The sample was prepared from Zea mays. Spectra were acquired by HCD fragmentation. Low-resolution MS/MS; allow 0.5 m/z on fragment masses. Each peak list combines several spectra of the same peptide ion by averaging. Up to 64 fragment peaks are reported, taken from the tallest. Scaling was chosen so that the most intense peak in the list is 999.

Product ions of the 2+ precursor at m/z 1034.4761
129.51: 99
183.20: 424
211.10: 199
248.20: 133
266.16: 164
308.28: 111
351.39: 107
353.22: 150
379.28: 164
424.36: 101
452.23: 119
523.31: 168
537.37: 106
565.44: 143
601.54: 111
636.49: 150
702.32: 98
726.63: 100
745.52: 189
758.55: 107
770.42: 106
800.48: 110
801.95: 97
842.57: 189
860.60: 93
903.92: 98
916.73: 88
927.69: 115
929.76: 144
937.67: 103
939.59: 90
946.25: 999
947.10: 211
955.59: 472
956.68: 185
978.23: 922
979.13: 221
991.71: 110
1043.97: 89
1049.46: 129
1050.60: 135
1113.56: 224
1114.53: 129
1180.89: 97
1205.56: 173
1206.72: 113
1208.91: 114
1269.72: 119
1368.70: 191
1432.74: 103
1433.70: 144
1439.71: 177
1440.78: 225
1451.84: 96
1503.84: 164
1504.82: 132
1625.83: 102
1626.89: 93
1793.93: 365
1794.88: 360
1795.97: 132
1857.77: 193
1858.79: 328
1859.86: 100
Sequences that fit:
- LPPAWAYRPGVC[+57.0215]M[+15.9949]LSC[+57.0215]SS 95%
Modifications: carbamidomethylation on C12, oxidation on M13 and carbamidomethylation on C16
Elemental formula: C90H138N24O26S3
Cleavages seen: 12 of 17
Residues whose order the peaks leave open: P9-V11, L14-S15, C16-S18
Peak labels: 978.23: y17++; 955.59: b8; 183.20: a2; 1858.79: b16-NH3; 1113.56: y10; 211.10: b2; 1857.77: y16; 1368.70: b12; 956.68: b8 13C; 379.28: b4; 1503.84: y13; 636.49: b6; 353.22: y3; 929.76: y16++ or b16-H2O++; 565.44: b5; 1504.82: y13 13C; 1114.53: y10 13C; 1269.72: y11; 927.69: a8; 1208.91: b11; 308.28: b3; 758.55: b13++; 351.39: a4; 537.37: a5; 1432.74: y12; 937.67: b8-H2O; 1859.86: b16-NH3 13C; 860.60: y7